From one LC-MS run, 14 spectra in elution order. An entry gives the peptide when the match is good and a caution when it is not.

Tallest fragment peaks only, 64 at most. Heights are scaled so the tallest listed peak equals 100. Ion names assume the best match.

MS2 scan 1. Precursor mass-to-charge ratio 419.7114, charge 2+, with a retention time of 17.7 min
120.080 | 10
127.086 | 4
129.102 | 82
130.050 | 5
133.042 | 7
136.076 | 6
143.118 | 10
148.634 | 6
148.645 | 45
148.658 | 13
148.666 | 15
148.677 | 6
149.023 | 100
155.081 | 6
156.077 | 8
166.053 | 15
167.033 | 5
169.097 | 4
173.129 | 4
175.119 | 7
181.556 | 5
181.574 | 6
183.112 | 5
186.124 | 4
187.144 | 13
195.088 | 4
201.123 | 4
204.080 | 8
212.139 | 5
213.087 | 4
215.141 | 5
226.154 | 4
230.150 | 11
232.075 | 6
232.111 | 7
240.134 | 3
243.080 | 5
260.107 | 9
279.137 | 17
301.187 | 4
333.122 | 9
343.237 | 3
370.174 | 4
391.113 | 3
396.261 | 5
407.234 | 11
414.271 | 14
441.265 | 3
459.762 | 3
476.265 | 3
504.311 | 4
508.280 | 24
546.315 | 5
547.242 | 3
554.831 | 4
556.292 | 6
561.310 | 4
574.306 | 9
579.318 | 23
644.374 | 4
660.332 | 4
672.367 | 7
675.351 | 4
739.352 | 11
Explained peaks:
ion	m/z
y(4)	508.280
y(5)	579.318
y(2)	279.137
y(1)	166.053
y(3)	407.234
y(6)	739.352
b(2)	260.107
a(2)	232.111
immonium C(cam)	133.042
y(2)-CH4SO	215.141
y(5)-H2O	561.310
y(6)²⁺	370.174
y(6)-CH4SO	675.351
y(3)-CH4SO	343.237
Best match: VC[+57.0215]ATKIM[+15.9949], very high
Calculated mass: 837.4088 Da
Precursor error: -0.7 ppm
Neutral mass: 837.408 Da

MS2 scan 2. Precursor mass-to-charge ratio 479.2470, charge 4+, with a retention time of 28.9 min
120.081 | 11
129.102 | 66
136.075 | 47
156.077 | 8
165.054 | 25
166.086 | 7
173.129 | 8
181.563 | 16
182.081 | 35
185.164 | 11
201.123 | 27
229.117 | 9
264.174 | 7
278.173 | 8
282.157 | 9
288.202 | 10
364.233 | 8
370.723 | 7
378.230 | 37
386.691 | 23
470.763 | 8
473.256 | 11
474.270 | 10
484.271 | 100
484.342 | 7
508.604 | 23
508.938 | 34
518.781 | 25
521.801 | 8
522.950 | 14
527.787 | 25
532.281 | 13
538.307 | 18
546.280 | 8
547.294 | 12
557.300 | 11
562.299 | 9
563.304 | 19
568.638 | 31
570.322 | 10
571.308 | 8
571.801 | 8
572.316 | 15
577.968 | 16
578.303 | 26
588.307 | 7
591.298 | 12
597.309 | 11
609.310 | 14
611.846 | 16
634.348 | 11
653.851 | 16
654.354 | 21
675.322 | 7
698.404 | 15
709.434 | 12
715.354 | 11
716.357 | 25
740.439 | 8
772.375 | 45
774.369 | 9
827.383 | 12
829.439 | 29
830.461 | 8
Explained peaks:
ion	m/z
b(8)²⁺	484.271
immonium Y	136.075
y(6)	772.375
b(6)²⁺	378.230
y(1)	182.081
b(13)³⁺ M+1	508.938
b(15)³⁺ M+1	578.303
b(9)-H2O²⁺	518.781
b(9)²⁺	527.787
y(6)²⁺	386.691
b(13)³⁺	508.604
b(4)-NH3	538.307
b(15)³⁺	577.968
b(14)³⁺	532.281
PERAH internal	591.298
b(10)-H2O²⁺	562.299
b(4)²⁺	278.173
b(10)²⁺	571.308
y(4)	546.280
y(5)	675.322
Best match: RRLEISPDSSPERAHY picked at isotope +1, very high
Calculated mass: 1911.9551 Da
Neutral mass: 1912.959 Da (M+1 peak)

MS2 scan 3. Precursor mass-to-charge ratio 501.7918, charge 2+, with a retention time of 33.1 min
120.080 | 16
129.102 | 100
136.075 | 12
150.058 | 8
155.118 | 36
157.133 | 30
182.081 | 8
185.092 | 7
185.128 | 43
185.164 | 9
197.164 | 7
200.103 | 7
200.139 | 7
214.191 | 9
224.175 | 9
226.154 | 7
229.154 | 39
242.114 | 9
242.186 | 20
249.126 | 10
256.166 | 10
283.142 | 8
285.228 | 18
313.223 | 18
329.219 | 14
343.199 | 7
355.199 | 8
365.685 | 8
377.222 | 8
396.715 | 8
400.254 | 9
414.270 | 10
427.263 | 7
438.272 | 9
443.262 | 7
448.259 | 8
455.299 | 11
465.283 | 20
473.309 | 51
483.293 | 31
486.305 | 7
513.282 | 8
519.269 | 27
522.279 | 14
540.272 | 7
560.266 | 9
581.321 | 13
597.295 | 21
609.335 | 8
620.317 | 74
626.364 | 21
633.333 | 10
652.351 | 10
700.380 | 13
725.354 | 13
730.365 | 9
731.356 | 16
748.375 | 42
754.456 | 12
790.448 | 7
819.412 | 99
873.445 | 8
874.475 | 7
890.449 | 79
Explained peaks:
ion	m/z
b(7)	626.364
b(8)	754.456
y(2)	249.126
b(3)-NH3	283.142
y(1)	150.058
b(6)	513.282
b(7)-NH3	609.335
y(3)	377.222
b(9)²⁺	427.263
y(9)	874.475
Best match: KNGGVGIKVM, high
Calculated mass: 1001.5692 Da
Precursor error: -0.1 ppm
Neutral mass: 1001.569 Da

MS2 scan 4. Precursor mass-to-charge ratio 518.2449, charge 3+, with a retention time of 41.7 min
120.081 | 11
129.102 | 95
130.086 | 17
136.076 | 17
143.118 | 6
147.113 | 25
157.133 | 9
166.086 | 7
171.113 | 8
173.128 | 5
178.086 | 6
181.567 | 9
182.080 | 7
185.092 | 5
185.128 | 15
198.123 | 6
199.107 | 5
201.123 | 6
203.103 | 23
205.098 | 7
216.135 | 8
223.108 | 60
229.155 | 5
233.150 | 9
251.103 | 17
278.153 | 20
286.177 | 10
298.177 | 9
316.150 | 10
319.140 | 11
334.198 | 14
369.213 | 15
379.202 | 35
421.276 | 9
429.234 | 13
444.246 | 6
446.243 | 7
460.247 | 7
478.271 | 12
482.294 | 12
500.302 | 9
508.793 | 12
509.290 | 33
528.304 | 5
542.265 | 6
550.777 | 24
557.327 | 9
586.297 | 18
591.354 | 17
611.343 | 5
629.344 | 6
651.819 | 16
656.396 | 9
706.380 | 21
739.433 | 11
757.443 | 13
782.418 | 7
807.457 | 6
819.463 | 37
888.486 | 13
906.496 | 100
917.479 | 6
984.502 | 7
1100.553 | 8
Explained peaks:
ion	m/z
a(2)	223.108
y(9)²⁺	550.777
y(10)²⁺	586.297
b(2)	251.103
immonium Y	136.076
y(11)²⁺	651.819
y(2)	319.140
y(9)	1100.553
y(1)	182.080
y(9)-NH3²⁺	542.265
Best match: SYMAPERLQGTHY, high
Calculated mass: 1551.7140 Da
Precursor error: -0.7 ppm
Neutral mass: 1551.713 Da

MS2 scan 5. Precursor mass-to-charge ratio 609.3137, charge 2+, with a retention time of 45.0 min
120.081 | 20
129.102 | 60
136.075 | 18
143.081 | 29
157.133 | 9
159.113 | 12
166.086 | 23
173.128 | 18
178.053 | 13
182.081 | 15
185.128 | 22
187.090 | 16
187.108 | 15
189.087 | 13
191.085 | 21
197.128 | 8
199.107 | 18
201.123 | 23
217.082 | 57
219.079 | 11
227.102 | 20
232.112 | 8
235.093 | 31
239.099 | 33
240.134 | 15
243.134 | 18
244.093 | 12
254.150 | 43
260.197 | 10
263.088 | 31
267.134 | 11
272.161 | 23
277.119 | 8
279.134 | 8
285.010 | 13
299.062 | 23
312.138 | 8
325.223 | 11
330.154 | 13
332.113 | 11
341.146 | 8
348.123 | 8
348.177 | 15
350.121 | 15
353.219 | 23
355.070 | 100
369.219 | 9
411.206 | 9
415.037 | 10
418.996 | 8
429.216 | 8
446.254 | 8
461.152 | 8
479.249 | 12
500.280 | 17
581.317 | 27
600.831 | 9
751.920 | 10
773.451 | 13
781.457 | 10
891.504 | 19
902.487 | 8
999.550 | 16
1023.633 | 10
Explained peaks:
ion	m/z
a(2)	191.085
y(9)²⁺	500.280
y(9)	999.550
y(7)	773.451
b(2)	219.079
y(2)	260.197
y(8)	902.487
Best match: SMPENTVAQKL, moderate
Neutral mass: 1216.613 Da

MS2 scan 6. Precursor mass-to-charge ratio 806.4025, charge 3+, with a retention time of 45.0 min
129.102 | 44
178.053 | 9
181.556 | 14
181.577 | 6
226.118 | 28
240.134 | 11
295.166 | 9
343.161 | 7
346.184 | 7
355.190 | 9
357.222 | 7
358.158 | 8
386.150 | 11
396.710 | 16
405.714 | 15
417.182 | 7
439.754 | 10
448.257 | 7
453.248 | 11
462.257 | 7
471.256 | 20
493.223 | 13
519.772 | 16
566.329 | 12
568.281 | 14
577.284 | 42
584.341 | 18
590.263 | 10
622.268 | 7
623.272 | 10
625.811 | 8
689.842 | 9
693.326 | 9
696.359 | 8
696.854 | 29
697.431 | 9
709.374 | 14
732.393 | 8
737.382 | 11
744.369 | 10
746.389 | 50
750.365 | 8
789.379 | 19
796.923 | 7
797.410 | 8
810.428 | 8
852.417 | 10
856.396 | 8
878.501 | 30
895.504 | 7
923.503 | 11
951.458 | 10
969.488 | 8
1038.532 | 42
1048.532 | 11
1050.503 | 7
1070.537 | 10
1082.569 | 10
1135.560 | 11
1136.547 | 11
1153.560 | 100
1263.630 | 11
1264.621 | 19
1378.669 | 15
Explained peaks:
ion	m/z
b(10)	1153.560
b(10)²⁺	577.284
b(9)	1038.532
y(8)	878.501
PQ internal	226.118
PSGTK internal	471.256
PSGTKI internal	584.341
b(7)-H2O²⁺	396.710
b(9)²⁺	519.772
b(12)	1378.669
b(7)²⁺	405.714
b(10)-H2O²⁺	568.281
b(6)	709.374
b(10)-NH3	1136.547
b(10)-H2O	1135.560
b(8)-H2O²⁺	453.248
b(8)	923.503
y(11)	1263.630
PQC[+57.0215] internal	386.150
y(8)²⁺	439.754
b(12)²⁺	689.842
y(2)	295.166
b(6)²⁺	355.190
b(11)²⁺	625.811
b(7)	810.428
PSGT internal	343.161
b(3)	357.222
b(6)-H2O²⁺	346.184
b(8)²⁺	462.257
Best match: VTRHSQTIDDPQC[+57.0215]PSGTKILY picked at isotope +1, very high
Calculated mass: 2415.1853 Da
Neutral mass: 2416.186 Da (M+1 peak)

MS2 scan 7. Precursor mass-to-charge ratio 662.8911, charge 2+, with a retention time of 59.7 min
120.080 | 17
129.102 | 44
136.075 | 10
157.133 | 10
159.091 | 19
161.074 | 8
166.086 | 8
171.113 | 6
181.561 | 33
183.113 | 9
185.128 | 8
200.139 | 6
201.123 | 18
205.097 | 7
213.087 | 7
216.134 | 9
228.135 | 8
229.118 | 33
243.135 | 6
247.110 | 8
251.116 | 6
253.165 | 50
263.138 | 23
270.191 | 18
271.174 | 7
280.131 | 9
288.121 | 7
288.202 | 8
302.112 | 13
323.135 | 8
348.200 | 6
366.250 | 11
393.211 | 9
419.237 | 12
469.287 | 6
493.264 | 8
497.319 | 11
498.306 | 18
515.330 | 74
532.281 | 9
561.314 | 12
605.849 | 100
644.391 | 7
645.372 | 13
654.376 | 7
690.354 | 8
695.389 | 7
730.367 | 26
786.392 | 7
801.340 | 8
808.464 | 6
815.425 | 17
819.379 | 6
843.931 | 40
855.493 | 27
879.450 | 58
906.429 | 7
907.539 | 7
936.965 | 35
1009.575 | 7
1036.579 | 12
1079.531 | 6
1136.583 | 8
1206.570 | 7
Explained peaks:
ion	m/z
y(7)	855.493
y(2)-H2O	270.191
y(4)-H2O	498.306
b(9)	1036.579
y(9)-H2O²⁺	561.314
a(2)	157.133
y(2)	288.202
b(2)	185.128
y(2)-NH3	271.174
b(6)	695.389
b(8)	907.539
b(4)	469.287
b(6)²⁺	348.200
b(7)	808.464
Best match: ALQRPELVERL picked at isotope +1, high
Calculated mass: 1322.7670 Da
Neutral mass: 1323.768 Da (M+1 peak)

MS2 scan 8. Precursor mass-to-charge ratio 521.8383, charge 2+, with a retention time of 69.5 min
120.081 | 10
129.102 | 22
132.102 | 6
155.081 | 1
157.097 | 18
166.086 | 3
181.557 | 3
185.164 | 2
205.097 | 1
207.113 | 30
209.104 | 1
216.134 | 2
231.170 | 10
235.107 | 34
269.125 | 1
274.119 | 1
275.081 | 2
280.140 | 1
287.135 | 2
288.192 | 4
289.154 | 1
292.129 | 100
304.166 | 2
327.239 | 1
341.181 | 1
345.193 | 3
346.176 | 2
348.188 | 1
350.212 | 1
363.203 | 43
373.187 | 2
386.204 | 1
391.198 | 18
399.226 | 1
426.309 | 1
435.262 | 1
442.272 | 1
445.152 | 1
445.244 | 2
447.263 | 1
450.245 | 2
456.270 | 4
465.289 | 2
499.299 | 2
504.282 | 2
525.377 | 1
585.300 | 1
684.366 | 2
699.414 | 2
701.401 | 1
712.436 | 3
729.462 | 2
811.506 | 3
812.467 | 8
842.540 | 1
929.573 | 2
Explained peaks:
ion	m/z
y(2)	231.170
y(1)	132.102
b(8)	811.506
b(7)	712.436
b(3)	287.135
b(3)-H2O	269.125
b(4)	386.204
Best match: TGQVVKVVVL picked at isotope +1, moderate
Neutral mass: 1041.662 Da (M+1 peak)

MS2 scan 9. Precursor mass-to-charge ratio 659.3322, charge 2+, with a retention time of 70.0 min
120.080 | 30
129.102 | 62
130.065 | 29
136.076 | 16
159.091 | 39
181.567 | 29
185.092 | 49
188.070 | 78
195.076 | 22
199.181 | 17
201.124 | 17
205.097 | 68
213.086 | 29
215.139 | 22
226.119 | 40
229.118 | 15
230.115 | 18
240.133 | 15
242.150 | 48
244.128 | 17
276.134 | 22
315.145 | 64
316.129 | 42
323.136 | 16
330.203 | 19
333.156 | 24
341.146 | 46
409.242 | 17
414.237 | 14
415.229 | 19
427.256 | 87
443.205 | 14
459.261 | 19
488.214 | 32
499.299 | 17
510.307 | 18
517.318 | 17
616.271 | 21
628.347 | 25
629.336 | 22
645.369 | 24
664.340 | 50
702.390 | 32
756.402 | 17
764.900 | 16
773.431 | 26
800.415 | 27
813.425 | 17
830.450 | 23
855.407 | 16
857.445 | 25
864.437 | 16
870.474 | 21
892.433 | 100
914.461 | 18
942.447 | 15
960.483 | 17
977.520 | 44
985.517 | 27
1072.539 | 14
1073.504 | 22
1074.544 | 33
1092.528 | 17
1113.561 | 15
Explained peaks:
ion	m/z
y(1)	205.097
y(2)-H2O	315.145
a(2)	185.092
b(3)	341.146
y(7)	977.520
y(2)-NH3	316.129
immonium W	159.091
b(4)	488.214
y(5)	702.390
immonium F	120.080
b(2)	213.086
b(8)	985.517
b(7)	857.445
y(2)	333.156
y(6)	830.450
b(2)-H2O	195.076
PQFQK internal	629.336
b(5)	616.271
y(6)-NH3	813.425
y(7)-NH3	960.483
b(3)-H2O	323.136
b(9)	1113.561
y(3)-H2O	443.205
Best match: DPQFQKLQQW, very high
Calculated mass: 1316.6513 Da
Precursor error: -1.1 ppm
Neutral mass: 1316.650 Da

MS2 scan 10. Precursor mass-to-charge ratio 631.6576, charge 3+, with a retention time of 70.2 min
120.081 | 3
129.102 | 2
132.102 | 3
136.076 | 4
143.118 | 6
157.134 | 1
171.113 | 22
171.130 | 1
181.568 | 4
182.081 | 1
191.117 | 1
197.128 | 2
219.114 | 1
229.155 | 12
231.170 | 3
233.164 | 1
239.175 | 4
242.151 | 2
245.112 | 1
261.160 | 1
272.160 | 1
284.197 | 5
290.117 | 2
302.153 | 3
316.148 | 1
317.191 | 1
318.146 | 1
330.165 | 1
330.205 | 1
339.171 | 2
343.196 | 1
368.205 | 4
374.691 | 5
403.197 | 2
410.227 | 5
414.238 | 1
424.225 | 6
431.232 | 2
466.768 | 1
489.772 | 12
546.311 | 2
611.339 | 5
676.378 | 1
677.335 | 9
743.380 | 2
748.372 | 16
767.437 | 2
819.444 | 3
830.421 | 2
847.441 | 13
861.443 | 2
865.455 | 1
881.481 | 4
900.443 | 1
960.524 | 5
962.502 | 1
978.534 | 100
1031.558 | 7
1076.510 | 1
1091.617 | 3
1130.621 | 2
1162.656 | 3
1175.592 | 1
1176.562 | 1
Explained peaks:
ion	m/z
y(2)-H2O	171.113
y(7)	748.372
y(8)	847.441
y(6)	677.335
y(9)	960.524
immonium Y	136.076
y(1)	132.102
y(8)-NH3	830.421
Best match: PNMSYVLQIVAIC[+57.0215]TNGL, moderate
Neutral mass: 1891.951 Da

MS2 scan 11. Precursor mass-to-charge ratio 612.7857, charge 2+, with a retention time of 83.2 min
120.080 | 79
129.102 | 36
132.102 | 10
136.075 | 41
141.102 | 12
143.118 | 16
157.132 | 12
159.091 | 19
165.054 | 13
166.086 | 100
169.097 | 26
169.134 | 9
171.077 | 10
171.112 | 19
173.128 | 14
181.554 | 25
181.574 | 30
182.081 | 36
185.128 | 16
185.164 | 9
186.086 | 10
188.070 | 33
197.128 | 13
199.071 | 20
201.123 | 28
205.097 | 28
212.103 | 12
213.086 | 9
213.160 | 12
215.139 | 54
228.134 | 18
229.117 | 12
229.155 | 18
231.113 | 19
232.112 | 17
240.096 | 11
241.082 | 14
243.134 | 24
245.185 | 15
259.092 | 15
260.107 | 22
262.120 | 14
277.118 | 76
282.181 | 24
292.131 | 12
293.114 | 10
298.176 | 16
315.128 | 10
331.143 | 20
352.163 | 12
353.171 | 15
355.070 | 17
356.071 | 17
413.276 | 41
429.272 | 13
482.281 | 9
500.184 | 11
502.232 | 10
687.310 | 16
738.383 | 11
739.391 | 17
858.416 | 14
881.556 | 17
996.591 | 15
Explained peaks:
ion	m/z
y(1)	166.086
immonium F	120.080
y(2)-H2O	277.118
b(2)	171.112
b(7)	687.310
a(2)	143.118
QGE internal	315.128
Best match: VAQGEMALEEF picked at isotope +1, low
Neutral mass: 1223.557 Da (M+1 peak)

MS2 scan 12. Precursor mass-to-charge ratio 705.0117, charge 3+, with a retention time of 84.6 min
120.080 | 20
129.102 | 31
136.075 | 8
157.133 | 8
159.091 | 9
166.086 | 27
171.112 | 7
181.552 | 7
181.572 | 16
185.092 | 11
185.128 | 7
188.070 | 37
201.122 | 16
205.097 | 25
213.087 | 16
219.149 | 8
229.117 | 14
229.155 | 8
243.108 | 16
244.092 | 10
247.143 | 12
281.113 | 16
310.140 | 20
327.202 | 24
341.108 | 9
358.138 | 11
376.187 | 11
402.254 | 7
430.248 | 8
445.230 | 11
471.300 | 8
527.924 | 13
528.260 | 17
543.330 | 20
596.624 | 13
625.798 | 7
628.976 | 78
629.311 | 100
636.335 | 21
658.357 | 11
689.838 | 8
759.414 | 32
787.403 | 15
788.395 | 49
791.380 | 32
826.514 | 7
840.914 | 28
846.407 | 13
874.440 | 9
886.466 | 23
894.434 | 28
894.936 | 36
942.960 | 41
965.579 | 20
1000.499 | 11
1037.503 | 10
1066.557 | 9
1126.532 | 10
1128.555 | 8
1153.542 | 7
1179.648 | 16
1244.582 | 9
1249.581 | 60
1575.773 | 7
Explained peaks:
ion	m/z
y(5)-NH3	629.311
y(16)³⁺	628.976
y(10)	1249.581
y(13)²⁺	788.395
y(16)²⁺	942.960
y(15)²⁺ M+1	894.936
y(6)	759.414
y(15)²⁺	894.434
y(1)	205.097
PTK internal	327.202
PPDPTK internal	636.335
DPP internal	310.140
a(2)	201.122
b(2)	229.117
y(15)³⁺	596.624
y(8)	1037.503
immonium W	159.091
y(7)	874.440
immonium Y	136.075
y(13)	1575.773
Best match: IDPPDPTKPDYDIRADVW, high
Calculated mass: 2112.0164 Da
Precursor error: -1.5 ppm
Neutral mass: 2112.013 Da

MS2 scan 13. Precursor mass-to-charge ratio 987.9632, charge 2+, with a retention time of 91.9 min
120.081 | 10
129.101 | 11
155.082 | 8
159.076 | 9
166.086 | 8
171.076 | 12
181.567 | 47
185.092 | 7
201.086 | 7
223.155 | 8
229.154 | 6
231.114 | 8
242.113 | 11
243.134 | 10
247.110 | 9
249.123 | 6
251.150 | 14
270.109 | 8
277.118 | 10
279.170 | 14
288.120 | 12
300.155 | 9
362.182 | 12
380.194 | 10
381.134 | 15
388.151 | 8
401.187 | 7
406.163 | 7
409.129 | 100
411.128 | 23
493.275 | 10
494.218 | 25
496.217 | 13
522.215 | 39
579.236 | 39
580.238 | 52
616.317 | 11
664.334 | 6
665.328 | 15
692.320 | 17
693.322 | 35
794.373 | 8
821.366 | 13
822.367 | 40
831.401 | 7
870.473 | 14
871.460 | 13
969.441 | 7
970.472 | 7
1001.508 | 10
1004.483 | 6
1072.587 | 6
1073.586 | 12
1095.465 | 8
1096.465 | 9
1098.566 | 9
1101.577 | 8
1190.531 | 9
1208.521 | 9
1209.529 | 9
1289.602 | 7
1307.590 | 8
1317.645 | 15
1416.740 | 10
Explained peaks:
ion	m/z
y(2)	279.170
immonium F	120.081
b(2)	277.118
b(10) M+1	1209.529
b(10)	1208.521
b(11)	1307.590
y(1)	166.086
b(3)-H2O	388.151
b(3)	406.163
a(2)	249.123
Best match: EFEASQKC[+57.0215]DLVTTGELF picked at isotope +1, high
Calculated mass: 1972.9088 Da
Neutral mass: 1973.912 Da (M+1 peak)

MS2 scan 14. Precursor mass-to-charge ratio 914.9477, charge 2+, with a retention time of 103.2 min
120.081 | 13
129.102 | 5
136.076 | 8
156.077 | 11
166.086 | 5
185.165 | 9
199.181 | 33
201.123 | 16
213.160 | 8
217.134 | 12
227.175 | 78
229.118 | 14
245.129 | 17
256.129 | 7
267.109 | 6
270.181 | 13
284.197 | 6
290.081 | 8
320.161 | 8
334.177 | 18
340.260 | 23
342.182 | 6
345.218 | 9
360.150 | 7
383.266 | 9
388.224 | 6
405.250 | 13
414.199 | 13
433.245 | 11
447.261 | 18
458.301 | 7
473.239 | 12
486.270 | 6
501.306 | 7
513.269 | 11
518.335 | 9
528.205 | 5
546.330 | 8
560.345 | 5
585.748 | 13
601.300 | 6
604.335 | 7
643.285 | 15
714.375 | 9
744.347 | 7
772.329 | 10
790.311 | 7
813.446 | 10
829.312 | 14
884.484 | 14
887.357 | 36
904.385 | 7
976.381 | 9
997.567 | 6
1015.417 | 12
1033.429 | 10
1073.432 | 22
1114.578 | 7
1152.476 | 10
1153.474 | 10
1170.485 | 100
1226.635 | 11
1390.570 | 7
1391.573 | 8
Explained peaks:
ion	m/z
y(9)	1170.485
b(2)	227.175
a(2)	199.181
b(3)	340.260
y(8)	1073.432
PF internal	245.129
PPFWD internal	643.285
y(6)	829.312
LVG internal	270.181
immonium F	120.081
y(9)²⁺	585.748
PF-CO internal	217.134
LVGY internal	433.245
y(1)	156.077
y(9)-H2O M+1	1153.474
PPFWDE internal	772.329
y(9)-H2O	1152.476
LV-CO internal	185.165
LLVG internal	383.266
y(7)	976.381
LV internal	213.160
y(11) M+1	1391.573
VGY internal	320.161
immonium Y	136.076
y(11)	1390.570
y(2)-NH3	267.109
PPF internal	342.182
y(4)	528.205
Best match: ILLVGYPPFWDEDQH, high
Calculated mass: 1827.8832 Da
Precursor error: -1.3 ppm
Neutral mass: 1827.881 Da

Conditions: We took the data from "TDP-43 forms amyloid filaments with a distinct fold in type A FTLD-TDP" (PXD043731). Source organism: Homo sapiens. The protease used was chymotrypsin. Run on Orbitrap Eclipse, fragmented with HCD.